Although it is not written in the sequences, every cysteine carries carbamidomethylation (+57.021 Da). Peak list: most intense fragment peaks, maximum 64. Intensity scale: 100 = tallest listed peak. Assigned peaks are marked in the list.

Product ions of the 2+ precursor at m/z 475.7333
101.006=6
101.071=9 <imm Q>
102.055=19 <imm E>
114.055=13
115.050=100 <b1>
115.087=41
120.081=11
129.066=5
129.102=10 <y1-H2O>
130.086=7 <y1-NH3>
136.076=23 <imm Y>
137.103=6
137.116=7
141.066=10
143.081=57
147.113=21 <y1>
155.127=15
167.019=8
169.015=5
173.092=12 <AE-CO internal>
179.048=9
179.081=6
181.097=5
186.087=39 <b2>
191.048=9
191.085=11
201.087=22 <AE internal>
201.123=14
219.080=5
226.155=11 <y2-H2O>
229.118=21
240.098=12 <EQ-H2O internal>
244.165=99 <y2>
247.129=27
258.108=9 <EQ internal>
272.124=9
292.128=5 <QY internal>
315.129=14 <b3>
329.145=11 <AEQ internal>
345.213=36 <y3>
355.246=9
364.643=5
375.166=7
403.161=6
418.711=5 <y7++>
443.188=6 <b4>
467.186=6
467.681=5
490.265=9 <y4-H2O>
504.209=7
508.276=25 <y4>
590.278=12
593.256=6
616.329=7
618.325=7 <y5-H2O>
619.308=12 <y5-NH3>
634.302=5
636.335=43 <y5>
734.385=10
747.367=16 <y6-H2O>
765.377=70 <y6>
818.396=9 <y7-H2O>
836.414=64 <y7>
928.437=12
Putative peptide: [Carbamyl]-AAEQYTPK (very strong, 99%)
Molecular formula: C41H63N11O15
Bond coverage: 7 of 7
Source protein: Fatty acid synthase (FASN, P49327)
Protein positions: 2429-2436
Organism: Homo sapiens
Residues whose order the peaks leave open: none

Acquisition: organism=Homo sapiens. Sample conditions: material: cells; strain: 143B.TK- and its rho0 derivative (mixed); method: SILAC labelling, Q Exactive; silac mix: rho0 cells versus parental 143B.TK- cells. Peptides were generated by digestion with trypsin. Fragmentation used: HCD.